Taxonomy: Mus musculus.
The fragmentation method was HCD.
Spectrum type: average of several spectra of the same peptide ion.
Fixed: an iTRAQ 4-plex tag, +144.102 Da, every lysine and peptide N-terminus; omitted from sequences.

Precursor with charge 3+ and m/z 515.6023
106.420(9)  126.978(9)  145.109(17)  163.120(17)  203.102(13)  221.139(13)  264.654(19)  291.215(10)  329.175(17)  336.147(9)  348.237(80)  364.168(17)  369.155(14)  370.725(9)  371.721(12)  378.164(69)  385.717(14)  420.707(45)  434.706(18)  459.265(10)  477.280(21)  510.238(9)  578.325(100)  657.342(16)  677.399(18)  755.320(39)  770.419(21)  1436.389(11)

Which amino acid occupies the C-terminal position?
The residue is lysine (K).

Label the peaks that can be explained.
145.109 -> cleaved tag, 221.139 -> b3-H3PO4^2, 264.654 -> b4-H3PO4^2, 291.215 -> y1, 329.175 -> b5-H3PO4^2, 348.237 -> y2, 369.155 -> b5-H2O^2, 378.164 -> b5^2, 385.717 -> b6-H3PO4^2, 434.706 -> b6^2, 459.265 -> y3-H2O, 477.280 -> y3, 578.325 -> y4, 657.342 -> b5-H3PO4, 677.399 -> y5, 755.320 -> b5

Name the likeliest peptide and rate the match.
{"RAS(ph)SEIVTEGK": "confident, 98%"}

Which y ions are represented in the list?
y1, y2, y3, y4 and y5.

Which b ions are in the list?
b5 and b6.